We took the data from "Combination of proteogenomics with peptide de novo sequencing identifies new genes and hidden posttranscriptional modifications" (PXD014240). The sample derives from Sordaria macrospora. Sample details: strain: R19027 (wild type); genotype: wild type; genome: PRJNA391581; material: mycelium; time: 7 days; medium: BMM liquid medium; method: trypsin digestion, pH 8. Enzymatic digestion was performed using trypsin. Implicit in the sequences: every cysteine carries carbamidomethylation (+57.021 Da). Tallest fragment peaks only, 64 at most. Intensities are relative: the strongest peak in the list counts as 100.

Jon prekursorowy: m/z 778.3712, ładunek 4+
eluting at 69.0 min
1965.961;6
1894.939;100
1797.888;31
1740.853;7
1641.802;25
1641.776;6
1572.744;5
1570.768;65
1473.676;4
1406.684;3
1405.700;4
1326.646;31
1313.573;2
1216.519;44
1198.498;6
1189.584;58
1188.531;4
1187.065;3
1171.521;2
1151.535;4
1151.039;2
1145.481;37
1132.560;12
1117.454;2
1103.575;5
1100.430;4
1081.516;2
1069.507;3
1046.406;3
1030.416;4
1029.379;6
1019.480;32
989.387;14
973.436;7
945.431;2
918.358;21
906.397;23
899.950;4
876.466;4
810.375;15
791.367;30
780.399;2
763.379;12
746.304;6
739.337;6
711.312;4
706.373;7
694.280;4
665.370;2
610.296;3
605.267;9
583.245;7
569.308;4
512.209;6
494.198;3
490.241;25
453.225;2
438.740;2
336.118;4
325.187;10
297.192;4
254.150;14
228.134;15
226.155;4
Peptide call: VQGTSHEAYGDAPGVAPFHGILDSVDWER (99%)
Modifications: none
Monoisotopic mass: 3109.4530 Da
Precursor mass error: +0.9 ppm
Matched intensity: 80%
Backbone bonds with an ion: 19 of 28
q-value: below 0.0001
Source protein: Exocyst complex component Sec8 (SMACR_04404, A0A8S8ZPU4)
Protein positions: 297-325
Organism: Sordaria macrospora
Observed mass: 3109.456 Da
Residues the ladder does not order: V1-Q2, G3-H6, G10-D11, P17-F18, S24-V25, W27-R29
Peak identities: 228.134 -> b2+, 254.150 -> internal PGV, 325.187 -> internal APGV, 336.118 -> internal YGD, 453.225 -> internal APFH, 490.241 -> y3+, 569.308 -> internal PGVAPF, 605.267 -> y4+, 610.296 -> b6+, 739.337 -> b7+, 791.367 -> y6+, 810.375 -> b8+, 906.397 -> y7+, 973.436 -> b9+, 1019.480 -> y8+, 1069.507 -> y20++, 1132.560 -> y9+, 1145.481 -> b11+, 1151.039 -> y21++, 1151.535 -> b23-H2O++, 1188.531 -> a12+, 1189.584 -> y10+, 1198.498 -> b12-H2O+, 1216.519 -> b12+, 1313.573 -> b13+, 1326.646 -> y11+, 1570.768 -> y13+, 1641.802 -> y14+, 1740.853 -> y15+, 1797.888 -> y16+, 1894.939 -> y17+, 1965.961 -> y18+